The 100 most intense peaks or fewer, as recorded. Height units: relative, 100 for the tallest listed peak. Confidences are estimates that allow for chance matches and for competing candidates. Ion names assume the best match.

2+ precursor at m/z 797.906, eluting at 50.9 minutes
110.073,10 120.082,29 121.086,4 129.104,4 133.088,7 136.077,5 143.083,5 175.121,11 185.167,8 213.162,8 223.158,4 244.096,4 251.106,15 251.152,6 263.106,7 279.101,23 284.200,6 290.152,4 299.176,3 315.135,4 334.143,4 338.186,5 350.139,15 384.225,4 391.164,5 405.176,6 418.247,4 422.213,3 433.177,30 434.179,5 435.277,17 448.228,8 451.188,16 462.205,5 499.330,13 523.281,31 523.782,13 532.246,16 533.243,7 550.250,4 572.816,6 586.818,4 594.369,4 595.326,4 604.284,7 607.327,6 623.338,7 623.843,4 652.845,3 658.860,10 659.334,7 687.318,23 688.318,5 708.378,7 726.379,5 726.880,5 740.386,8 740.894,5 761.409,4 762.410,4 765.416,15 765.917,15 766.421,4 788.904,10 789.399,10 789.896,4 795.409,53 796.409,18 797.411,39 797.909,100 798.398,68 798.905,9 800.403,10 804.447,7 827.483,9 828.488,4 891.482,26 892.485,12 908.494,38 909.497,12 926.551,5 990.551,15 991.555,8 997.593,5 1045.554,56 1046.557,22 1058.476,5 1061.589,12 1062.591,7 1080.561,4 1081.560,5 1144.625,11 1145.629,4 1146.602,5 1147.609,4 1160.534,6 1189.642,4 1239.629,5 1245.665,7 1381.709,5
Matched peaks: 175.12 is y1 +R, 435.28 is y3 +IF, 607.33 is y5 +GD, 708.38 is y6 +T, 795.41 is y7 +S, 908.49 is y8 +I, 1045.55 is y9 +H, 523.28 is y9^2, 1144.63 is y10 +V, 572.82 is y10^2, 1245.67 is y11 +T, 623.34 is y11^2, 658.86 is y12^2 +A, 740.39 is y13^2 +Y, 279.10 is b2 +DY, 350.14 is b3 +A, 451.19 is b4 +T, 687.32 is b6 +VH, 800.40 is b7 +I, 1160.53 is b11, 418.25 is y3-NH3, 433.18 is b4-H2O, 532.25 is b5-H2O, 251.11 is a2, 788.90 is p-H2O^2, 797.91 is p^2, 223.16 is HI-CO internal, 251.15 is HI internal, 338.19 is TVH internal, 110.07 is Imm-H, 120.08 is Imm-F, 136.08 is Imm-Y, 121.09 is Imm-F+i, 434.18 is b4-H2O+i, 523.78 is y9^2+i, 623.84 is y11^2+i, 688.32 is b6+i, 740.89 is y13^2+i, 789.40 is p-H2O^2+i, 789.90 is p-H2O^2+2i, 796.41 is y7+i, 909.50 is y8+i, 1046.56 is y9+i, 1145.63 is y10+i
Shortlist:
1. DYATVHISTGDIFR - 0.99
Formula: C71H107N19O23
Theoretical neutral mass: 1593.7787 Da
Matched intensity: 60%
Bond coverage: 11 of 13
Source protein: Adenylate kinase (adk, A0AB35G074)
Organism: Leuconostoc gelidum
Neutral mass: 1593.797 Da
Residues whose order the peaks leave open: G10-D11, I12-F13

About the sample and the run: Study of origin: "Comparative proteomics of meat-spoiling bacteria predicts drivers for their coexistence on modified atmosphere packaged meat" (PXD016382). Sample conditions: material: bacterial cells; medium: meat simulation medium; time: exponential growth phase. Protease: trypsin. Instrument: Q Exactive HF-X; fragmentation: HCD.